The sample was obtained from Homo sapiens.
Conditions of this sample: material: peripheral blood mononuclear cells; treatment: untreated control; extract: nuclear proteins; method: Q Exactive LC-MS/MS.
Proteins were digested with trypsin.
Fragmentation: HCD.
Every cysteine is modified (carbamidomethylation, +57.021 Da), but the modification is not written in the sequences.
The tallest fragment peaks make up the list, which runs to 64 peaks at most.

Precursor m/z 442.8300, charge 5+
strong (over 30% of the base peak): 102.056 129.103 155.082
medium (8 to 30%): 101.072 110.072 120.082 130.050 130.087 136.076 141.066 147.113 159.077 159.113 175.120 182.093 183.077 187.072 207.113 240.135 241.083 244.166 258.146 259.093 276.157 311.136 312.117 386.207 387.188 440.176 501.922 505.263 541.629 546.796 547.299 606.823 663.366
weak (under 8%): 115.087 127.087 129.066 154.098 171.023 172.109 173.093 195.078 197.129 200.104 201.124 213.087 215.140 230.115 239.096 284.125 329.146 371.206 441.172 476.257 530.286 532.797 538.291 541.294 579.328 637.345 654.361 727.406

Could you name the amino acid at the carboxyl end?
Lysine, written K.

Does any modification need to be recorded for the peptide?
None.

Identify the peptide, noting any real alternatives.
#1 QAEEIGEKLHRTELATQEK - 90%

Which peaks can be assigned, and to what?
a1 (101.07); imm E (102.06); imm H (110.07); y1-H2O (129.10); y1-NH3 (130.09); y1 (147.11); a2 (172.11); b2-H2O (182.09); b2-NH3 (183.08); b2 (200.10); y2-H2O (258.15); y2 (276.16); b3-H2O (311.14); b3-NH3 (312.12); b3 (329.15); y3-H2O (386.21); y3-NH3 (387.19); b4-H2O (440.18); y4 (505.26); y9^2+ (538.29); y14^3+ (547.30); y10^2+ (606.82); b11-H2O^2+ (637.35); y11-H2O^2+ (654.36); y11^2+ (663.37); y12^2+ (727.41)

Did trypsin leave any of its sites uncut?
2, after K8 and R11.

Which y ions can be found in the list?
y1, y2, y4, y9, y10, y11, y12 and y14.